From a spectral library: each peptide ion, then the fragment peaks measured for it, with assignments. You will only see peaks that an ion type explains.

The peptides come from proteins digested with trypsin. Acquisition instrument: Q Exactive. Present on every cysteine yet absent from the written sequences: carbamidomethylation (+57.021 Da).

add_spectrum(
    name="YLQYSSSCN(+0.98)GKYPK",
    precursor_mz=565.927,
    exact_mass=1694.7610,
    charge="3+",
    mz=[129.102, 130.086, 133.043, 136.076, 147.113, 226.155, 242.150, 244.166, 249.160, 277.154, 407.229, 464.215, 521.237, 592.346, 646.284, 701.306, 701.805, 707.373, 867.402, 954.433, 1041.470, 1128.500],
    ab=[14, 4, 7, 100, 15, 6, 6, 35, 51, 8, 11, 6, 7, 13, 4, 4, 7, 17, 7, 7, 12, 12],
    ann=["y1-H2O", "y1-NH3", "imm. C(cam)", "imm. Y", "y1", "y2-H2O", "int(LQ)", "y2", "a2", "b2", "y3", "int(N(+0.98)GKY)", "y9^2+", "y5", "y11^2+", "y12-H2O^2+", "y12-NH3^2+", "y6", "y7", "y8", "y9", "y10"]
)
How sure: 99%